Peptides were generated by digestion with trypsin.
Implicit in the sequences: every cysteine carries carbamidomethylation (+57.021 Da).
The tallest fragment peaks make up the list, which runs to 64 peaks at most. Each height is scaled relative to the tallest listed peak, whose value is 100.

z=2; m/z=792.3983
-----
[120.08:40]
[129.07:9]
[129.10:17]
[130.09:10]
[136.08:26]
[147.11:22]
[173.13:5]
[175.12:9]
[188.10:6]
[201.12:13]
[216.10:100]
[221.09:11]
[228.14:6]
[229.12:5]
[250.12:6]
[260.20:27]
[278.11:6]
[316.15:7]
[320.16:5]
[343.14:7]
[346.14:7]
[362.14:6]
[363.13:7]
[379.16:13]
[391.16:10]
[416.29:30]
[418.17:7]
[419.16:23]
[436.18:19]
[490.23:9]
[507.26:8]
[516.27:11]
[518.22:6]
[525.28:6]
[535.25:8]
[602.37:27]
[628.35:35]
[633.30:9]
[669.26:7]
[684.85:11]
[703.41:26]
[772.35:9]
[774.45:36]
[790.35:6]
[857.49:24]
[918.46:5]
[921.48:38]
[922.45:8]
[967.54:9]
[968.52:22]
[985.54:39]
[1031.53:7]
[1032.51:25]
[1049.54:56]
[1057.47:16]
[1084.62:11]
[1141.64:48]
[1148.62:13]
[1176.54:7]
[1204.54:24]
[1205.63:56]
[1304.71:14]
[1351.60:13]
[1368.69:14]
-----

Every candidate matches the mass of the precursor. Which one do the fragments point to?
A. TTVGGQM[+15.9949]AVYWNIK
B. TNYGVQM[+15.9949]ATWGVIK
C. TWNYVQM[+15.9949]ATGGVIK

Final answer: B, TNYGVQM[+15.9949]ATWGVIK. Totals of matched b and y ions: 2 for A, 17 for B and 3 for C.

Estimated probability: 99%
Annotated peaks:
mz,ion
129.10,y1-H2O
130.09,y1-NH3
136.08,imm Y
147.11,y1
188.10,a2
216.10,b2
221.09,int(YG)
228.14,int(VQ)
250.12,int(NY-CO)
260.20,y2
278.11,int(NY)
320.16,int(YGV)
362.14,b3-NH3
379.16,b3
416.29,y4
418.17,b4-H2O
419.16,b4-NH3
436.18,b4
507.26,a5
516.27,y9-H2O 2+
518.22,b5-NH3
525.28,y9 2+
535.25,b5
602.37,y5
684.85,y12 2+
703.41,y6
774.45,y7
857.49,y8-CH4SO
921.48,y8
985.54,y9-CH4SO
1031.53,y9-H2O
1032.51,y9-NH3
1049.54,y9
1084.62,y10-CH4SO
1141.64,y11-CH4SO
1148.62,y10
1205.63,y11
1304.71,y12-CH4SO
1368.69,y12